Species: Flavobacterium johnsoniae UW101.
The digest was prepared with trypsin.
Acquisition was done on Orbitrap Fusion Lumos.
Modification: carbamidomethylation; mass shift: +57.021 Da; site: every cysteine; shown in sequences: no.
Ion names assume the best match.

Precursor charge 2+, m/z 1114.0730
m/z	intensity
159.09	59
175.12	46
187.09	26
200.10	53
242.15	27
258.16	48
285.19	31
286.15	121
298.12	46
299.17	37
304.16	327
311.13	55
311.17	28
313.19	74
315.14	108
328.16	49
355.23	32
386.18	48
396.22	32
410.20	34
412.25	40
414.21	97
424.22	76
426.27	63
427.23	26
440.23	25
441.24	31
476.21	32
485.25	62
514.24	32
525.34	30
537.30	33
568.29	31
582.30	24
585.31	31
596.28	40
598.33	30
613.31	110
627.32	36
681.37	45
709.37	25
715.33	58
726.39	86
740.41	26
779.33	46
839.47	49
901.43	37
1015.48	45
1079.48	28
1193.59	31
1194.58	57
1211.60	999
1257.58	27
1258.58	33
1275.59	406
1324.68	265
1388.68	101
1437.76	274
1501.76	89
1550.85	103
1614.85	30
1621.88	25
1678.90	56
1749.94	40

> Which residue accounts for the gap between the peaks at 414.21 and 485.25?
Here the gap is 71.04, a match for alanine (A) with its residue mass of 71.04.

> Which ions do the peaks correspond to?
175.12 (y1) | 304.16 (y2) | 476.21 (y4) | 779.33 (y7) | 1079.48 (y10) | 1275.59 (y12) | 1388.68 (y13) | 1501.76 (y14) | 1614.85 (y15) | 286.15 (b2) | 414.21 (b3) | 485.25 (b4) | 613.31 (b6) | 726.39 (b7) | 839.47 (b8) | 715.33 (y7-CH4SO) | 901.43 (y9-CH4SO) | 1015.48 (y10-CH4SO) | 1211.60 (y12-CH4SO) | 1257.58 (y12-H2O) | 1258.58 (y12-NH3) | 1324.68 (y13-CH4SO) | 1437.76 (y14-CH4SO) | 1550.85 (y15-CH4SO) | 1621.88 (y16-CH4SO) | 1678.90 (y17-CH4SO) | 1749.94 (y18-CH4SO) | 596.28 (b6-NH3) | 709.37 (b7-NH3) | 258.16 (a2) | 585.31 (a6) | 200.10 (int(AGA)) | 242.15 (int(GAI)) | 311.17 (int(PVN)) | 313.19 (int(AGAI)) | 328.16 (int(QAGA)) | 355.23 (int(GAIL)) | 386.18 (int(WQA)) | 159.09 (immonium W)

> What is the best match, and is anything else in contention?
VWQAGAILLPVNSVGVM(+15.99)GDER
Assignment confidence: confident